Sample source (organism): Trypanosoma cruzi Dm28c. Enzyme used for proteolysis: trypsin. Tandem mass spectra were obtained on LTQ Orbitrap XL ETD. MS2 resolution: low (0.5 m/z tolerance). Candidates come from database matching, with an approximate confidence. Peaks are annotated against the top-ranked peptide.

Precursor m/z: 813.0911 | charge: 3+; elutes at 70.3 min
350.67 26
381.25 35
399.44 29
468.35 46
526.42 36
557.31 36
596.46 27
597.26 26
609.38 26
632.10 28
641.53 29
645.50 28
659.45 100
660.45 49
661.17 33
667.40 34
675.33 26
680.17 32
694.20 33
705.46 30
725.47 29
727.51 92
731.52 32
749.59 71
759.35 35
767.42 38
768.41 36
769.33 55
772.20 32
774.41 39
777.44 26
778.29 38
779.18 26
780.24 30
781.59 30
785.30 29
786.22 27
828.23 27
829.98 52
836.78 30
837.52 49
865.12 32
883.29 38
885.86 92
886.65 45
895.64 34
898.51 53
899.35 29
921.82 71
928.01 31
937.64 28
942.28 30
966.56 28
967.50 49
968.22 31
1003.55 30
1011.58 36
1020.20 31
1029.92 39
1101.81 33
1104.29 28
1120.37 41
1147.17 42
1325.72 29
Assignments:
| m/z | ion |
|---|---|
| 381.25 | y3 +YAK |
| 468.35 | y4 +S |
| 596.46 | y5 +Q |
| 667.40 | y6 +A |
| 895.64 | y8 +EV |
| 966.56 | y9 +A |
| 694.20 | y13++ |
| 1020.20 | y19++ |
| 399.44 | b4 |
| 937.64 | b9 |
| 772.20 | b15++ |
| 836.78 | b16++ +E |
| 885.86 | b17++ +V |
| 921.82 | b18++ +A |
| 1104.29 | y21-H2O++ |
| 1101.81 | b21-H2O++ |
Candidate peptides:
1. LVDAPTNLLNTATFAEVAQSYAK, 99%
Backbone bonds with an ion: 10 of 22
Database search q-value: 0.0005
Organism: Trypanosoma cruzi
Observed mass: 2436.251 Da
Residues whose order the peaks leave open: L1-A4, P5-L9, T11-F14, Y21-K23